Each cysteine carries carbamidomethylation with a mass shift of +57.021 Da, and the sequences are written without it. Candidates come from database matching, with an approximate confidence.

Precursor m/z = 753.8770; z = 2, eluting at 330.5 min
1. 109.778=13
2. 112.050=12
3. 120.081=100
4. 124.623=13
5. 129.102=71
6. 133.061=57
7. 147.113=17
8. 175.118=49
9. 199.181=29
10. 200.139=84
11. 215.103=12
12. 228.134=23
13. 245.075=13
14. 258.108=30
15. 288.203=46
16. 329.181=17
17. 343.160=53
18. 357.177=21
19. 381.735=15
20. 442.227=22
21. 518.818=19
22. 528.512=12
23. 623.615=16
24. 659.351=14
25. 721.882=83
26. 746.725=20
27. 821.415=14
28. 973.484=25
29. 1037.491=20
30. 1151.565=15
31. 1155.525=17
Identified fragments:
175.12 y1
288.20 y2
1037.49 y8
258.11 b3
357.18 b4
329.18 a4
721.88 parent-CH4SO^2
Peptide matches:
#1 AADVLM(ox)EEKSEIR - 90%
Molecular formula: C62H107N17O24S; Theoretical neutral mass: 1505.7396 Da; Precursor mass error: -0.1 ppm; Cleavages seen: 5 of 12; Stretches of unproven order: A1-D3, M6-E11

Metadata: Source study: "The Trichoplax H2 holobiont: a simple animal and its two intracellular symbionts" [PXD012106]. Sample organism: Trichoplax sp. H2. Sample details: material: whole animals. Protein digestion was performed with trypsin. Measured on Q Exactive (HCD).